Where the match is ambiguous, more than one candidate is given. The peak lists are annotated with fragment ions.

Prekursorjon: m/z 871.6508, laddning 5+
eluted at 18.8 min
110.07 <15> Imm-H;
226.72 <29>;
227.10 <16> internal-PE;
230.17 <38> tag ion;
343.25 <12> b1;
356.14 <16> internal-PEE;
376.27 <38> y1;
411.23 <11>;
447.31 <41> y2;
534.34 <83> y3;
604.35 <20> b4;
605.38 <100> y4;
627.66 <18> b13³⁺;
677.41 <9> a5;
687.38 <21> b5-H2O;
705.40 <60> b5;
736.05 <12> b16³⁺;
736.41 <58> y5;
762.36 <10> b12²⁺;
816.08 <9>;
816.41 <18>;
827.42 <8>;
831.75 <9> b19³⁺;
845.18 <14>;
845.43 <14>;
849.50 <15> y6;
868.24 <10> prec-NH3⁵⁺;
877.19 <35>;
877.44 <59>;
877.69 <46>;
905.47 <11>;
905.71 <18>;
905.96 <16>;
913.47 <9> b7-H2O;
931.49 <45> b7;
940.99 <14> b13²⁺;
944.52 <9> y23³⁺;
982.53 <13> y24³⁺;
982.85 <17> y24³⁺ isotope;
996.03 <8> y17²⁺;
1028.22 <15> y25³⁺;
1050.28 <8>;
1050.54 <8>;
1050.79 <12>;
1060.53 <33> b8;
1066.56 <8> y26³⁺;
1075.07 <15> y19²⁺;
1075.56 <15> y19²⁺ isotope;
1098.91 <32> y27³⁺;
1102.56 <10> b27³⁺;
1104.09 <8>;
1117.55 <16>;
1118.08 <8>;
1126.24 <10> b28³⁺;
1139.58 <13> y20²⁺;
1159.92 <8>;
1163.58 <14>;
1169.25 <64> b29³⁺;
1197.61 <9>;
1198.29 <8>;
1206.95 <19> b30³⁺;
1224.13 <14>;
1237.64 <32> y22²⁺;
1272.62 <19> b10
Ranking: {"(+229.16)-LSSSTPEEPDHNK(+229.16)PVEGTETATRPATNAELMASAK(+229.16)": 0.99}
Modified residues: a TMT 6/10/11-plex tag on the N-terminus, a TMT 6/10/11-plex tag on K13 and a TMT 6/10/11-plex tag on K35 | Chemical formula: C176[13C]12H308N47[15N]3O65S | Calculated mass: 4353.2367 Da | Backbone bonds with an ion: 22 of 34

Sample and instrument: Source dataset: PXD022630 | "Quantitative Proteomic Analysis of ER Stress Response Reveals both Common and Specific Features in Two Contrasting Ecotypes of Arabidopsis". Organism(s): Arabidopsis thaliana. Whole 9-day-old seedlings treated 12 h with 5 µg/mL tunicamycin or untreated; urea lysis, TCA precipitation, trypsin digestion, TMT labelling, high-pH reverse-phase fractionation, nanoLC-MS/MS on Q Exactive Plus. The sample: material: whole seedlings. Peptides were generated by digestion with trypsin. How were the ions fragmented? By HCD.